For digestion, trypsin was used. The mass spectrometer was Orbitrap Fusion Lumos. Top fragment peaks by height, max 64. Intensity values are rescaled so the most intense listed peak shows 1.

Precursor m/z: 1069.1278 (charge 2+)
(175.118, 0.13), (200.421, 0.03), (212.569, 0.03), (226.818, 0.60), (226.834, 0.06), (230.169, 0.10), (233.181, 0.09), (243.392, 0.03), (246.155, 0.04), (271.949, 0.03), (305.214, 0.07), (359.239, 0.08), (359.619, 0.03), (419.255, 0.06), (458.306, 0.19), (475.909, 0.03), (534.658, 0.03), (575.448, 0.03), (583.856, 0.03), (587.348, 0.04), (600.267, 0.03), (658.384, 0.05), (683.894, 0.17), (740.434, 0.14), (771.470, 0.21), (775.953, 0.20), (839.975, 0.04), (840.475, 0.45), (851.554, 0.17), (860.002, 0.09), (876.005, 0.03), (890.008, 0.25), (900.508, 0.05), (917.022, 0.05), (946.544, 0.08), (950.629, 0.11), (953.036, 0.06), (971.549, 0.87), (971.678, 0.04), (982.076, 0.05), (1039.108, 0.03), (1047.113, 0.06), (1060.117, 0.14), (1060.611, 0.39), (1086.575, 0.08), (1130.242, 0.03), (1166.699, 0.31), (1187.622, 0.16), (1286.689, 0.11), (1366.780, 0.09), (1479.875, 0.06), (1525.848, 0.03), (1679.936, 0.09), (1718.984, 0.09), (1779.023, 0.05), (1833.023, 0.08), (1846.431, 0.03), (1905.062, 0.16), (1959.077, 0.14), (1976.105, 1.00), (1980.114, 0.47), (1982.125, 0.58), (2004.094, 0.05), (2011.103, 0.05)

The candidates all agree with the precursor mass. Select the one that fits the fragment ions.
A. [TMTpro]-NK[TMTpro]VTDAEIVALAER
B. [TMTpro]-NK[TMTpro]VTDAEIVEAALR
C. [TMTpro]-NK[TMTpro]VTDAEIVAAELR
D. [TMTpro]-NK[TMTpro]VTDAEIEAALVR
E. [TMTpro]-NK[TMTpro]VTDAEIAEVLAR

E = [TMTpro]-NK[TMTpro]VTDAEIAEVLAR. Matched b and y ion counts: 19 for A, 22 for B, 19 for C, 23 for D and 29 for E.

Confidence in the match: near certain
Marked peaks:
  175.12 y1
  246.16 y2
  305.21 whole tag
  359.24 y3
  419.26 b1
  458.31 y4
  587.35 y5
  658.38 y6
  683.89 b7^2
  740.43 b8^2
  771.47 y7
  775.95 b9^2
  840.48 b10^2
  851.55 b2
  860.00 y13^2
  890.01 b11^2
  900.51 y8
  946.54 b12^2
  950.63 b3
  971.55 y9
  982.08 b13^2
  1060.12 prec-18^2
  1060.61 prec-17^2
  1086.58 y10
  1166.70 b5
  1187.62 y11
  1286.69 y12
  1366.78 b7
  1479.88 b8
  1679.94 b10
  1718.98 y13
  1779.02 b11